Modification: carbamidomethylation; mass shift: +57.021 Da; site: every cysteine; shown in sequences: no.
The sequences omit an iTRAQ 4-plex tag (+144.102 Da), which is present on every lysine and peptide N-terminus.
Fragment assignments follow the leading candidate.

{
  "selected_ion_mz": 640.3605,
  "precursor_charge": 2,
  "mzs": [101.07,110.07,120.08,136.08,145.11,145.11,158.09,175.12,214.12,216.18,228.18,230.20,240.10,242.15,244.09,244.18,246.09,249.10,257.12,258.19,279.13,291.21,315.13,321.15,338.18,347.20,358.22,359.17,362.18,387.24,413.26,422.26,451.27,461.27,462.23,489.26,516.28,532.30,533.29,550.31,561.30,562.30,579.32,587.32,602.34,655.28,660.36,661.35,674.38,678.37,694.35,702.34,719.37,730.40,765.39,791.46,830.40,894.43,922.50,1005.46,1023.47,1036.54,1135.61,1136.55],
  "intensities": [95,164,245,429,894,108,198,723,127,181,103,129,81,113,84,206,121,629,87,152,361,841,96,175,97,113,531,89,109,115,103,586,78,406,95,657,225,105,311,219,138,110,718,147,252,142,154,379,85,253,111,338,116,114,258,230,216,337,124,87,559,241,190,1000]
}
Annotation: 145.11 = intact tag | 291.21 = y1 | 489.26 = b3 | 422.26 = y2 | 358.22 = b2 | 461.27 = a3 | 661.35 = y4-NH3 | 533.29 = y3-NH3 | 678.37 = y4 | 602.34 = b4 | 1036.54 = y7 | 791.46 = y5 | 550.31 = y3 | 244.18 = b1 | 216.18 = a1 | 660.36 = y4-H2O | 922.50 = y6 | 730.40 = b5 | 532.30 = y3-H2O | 101.07 = immonium Q | 359.17 = internal-NMI
Possible sequences:
1. VNMIQQMK [99%]
Modifications: only the fixed ones
Chemical formula: C49[13C]6H98N14[15N]2O14S2
Theoretical neutral mass: 1278.7032 Da
Intensity explained: 42%
Bond coverage: 7 of 7
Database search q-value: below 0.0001
Protein match: Uncharacterized protein C6orf163 homolog (Gm136, Q3V037)
Location: 125-132
Order taken from the database: none

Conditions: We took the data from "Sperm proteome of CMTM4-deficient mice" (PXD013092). Derived from Mus musculus. The sample: material: sperm; itraq mix: Cmtm4 knockout and wild type. Proteins were cut into peptides with trypsin. Recorded on Q Exactive.